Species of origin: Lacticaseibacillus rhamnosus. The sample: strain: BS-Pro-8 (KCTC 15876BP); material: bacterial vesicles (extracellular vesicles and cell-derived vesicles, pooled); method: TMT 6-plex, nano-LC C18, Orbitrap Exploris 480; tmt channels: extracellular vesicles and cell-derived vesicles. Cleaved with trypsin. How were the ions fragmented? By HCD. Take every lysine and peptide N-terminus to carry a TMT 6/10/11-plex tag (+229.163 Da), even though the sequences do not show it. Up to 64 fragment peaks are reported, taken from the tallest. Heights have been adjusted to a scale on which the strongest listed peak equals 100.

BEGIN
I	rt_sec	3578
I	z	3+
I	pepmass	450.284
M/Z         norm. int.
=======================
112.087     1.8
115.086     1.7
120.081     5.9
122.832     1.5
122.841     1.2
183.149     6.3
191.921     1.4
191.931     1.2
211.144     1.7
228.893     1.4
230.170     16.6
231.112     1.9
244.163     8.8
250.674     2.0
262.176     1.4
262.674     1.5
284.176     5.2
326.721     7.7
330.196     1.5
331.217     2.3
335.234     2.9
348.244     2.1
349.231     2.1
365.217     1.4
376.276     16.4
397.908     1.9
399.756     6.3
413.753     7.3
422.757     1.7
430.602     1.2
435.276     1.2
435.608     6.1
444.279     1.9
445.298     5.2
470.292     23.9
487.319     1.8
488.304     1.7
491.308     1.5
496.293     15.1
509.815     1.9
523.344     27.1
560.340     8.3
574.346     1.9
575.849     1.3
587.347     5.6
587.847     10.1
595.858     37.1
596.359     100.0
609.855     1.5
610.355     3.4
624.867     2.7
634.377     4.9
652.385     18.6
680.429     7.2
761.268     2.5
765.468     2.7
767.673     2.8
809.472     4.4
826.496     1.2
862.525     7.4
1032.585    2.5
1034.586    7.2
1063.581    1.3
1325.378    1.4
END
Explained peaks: y2+ = 523.34, b2-NH3+ = 470.29, y3+ = 652.39, intact tag = 230.17, y1+ = 376.28, b2++ = 244.16, y5+ = 862.53, b5++ = 413.75, b4-NH3+ = 680.43, imm. F = 120.08, b3-NH3++ = 284.18, y3-H2O+ = 634.38, b5-NH3+ = 809.47, y4+ = 765.47, b1+ = 331.22, b4++ = 349.23, y6++ = 509.82, precursor-H2O+++ = 444.28, imm. R-NH3 = 112.09, b2+ = 487.32, y5-H2O++ = 422.76, y2++ = 262.18, b5+ = 826.50
Call: TRPIEFK (0.99)
Mods: only the fixed ones
Matched intensity: 39%
Taxon: Lacticaseibacillus rhamnosus